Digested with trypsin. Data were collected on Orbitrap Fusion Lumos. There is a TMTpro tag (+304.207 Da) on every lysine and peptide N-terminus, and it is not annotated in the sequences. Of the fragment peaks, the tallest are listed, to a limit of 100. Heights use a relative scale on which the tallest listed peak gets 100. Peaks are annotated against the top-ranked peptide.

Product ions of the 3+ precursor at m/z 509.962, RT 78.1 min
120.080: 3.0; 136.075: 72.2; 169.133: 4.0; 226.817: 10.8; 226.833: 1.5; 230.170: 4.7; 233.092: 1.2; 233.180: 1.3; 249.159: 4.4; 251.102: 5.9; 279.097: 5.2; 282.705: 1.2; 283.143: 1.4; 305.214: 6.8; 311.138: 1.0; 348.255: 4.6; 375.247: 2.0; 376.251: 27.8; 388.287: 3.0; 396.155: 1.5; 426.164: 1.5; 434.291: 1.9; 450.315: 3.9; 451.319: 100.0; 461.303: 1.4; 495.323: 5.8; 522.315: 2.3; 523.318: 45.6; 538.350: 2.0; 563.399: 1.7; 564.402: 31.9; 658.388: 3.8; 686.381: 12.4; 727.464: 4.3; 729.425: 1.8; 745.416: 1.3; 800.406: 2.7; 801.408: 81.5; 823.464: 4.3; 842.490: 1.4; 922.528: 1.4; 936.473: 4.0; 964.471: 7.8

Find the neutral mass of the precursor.
Take the m/z, subtract 1.00728, multiply what remains by 3, and you get 1526.864 Da.

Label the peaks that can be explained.
451.32 y1+; 564.40 y2+; 282.71 y2++; 727.46 y3+; 842.49 y4+; 376.25 b1+; 523.32 b2+; 686.38 b3+; 801.41 b4+; 964.47 b5+; 434.29 y1-NH3+; 348.26 a1+; 495.32 a2+; 658.39 a3+; 936.47 a5+; 251.10 YD-CO internal; 279.10 YD internal; 283.14 FY-CO internal; 311.14 FY internal; 426.16 FYD internal; 120.08 immonium F; 136.08 immonium Y; 305.21 intact tag

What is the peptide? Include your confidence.
1. AFYDYLK (99%)

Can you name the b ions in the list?
b1, b2, b3, b4 and b5.

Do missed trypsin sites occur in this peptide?
Missed cleavages: none.